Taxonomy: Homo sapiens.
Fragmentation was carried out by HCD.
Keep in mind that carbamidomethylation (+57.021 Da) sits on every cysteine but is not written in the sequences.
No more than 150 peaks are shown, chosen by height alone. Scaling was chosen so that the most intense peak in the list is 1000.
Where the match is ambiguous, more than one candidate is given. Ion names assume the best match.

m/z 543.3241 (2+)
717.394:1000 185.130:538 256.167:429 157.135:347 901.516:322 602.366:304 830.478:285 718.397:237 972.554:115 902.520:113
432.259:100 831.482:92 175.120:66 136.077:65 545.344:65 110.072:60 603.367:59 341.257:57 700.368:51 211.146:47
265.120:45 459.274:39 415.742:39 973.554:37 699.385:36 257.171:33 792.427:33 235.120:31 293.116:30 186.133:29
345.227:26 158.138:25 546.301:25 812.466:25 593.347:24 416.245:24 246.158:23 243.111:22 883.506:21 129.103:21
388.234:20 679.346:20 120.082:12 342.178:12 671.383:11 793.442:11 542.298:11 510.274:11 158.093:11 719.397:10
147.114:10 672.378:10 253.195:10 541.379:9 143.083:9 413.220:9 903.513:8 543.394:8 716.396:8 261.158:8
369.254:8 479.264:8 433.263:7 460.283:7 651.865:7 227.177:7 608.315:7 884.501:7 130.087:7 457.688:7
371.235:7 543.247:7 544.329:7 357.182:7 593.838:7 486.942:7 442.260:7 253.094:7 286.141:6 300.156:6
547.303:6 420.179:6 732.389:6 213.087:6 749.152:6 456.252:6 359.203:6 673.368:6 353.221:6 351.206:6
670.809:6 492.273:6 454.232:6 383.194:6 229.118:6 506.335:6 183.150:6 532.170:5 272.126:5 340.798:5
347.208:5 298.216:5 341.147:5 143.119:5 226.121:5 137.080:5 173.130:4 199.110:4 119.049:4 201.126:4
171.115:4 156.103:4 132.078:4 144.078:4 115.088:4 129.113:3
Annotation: 175.12 [y1 +R]; 246.16 [y2 +A]; 345.23 [y3 +V]; 432.26 [y4 +S]; 545.34 [y5 +L]; 602.37 [y6 +G]; 717.39 [y7 +N[+0.9840]]; 359.20 [y7++]; 830.48 [y8 +L]; 415.74 [y8++]; 901.52 [y9 +A]; 972.55 [y10 +A]; 185.13 [b2 +LA]; 256.17 [b3 +A]; 369.25 [b4 +L]; 158.09 [y1-NH3]; 699.39 [y7-H2O]; 700.37 [y7-NH3]; 812.47 [y8-H2O]; 883.51 [y9-H2O]; 442.26 [y9-H2O++]; 157.14 [a2]; 341.26 [a4]; 115.09 [internal-AA-CO]; 143.08 [internal-AA]; 143.12 [internal-GL-CO]; 171.12 [internal-GL]; 173.13 [internal-LS-CO]; 201.13 [internal-LS]; 229.12 [internal-LN[+0.9840]]; 286.14 [internal-LN[+0.9840]G]; 300.16 [internal-ALN[+0.9840]]; 357.18 [internal-ALN[+0.9840]G]; 158.14 [a2 isotope]; 186.13 [b2 isotope]; 257.17 [b3 isotope]; 416.25 [y8++ isotope]; 433.26 [y4 isotope]; 603.37 [y6 isotope]; 718.40 [y7 isotope]; 719.40 [y7 2nd isotope]; 831.48 [y8 isotope]; 902.52 [y9 isotope]; 973.55 [y10 isotope]
Proposed peptide: LAALN[+0.9840]GLSVAR
Posterior probability: 0.99
Could also be: none
Modifications: deamidation on N5
Theoretical neutral mass: 1084.6241 Da
Bonds covered: 10 of 10
Protein match: Tyrosine-protein phosphatase non-receptor type 14 (PTPN14, Q15678)
Position in protein: 867-877
Protein's organism: Homo sapiens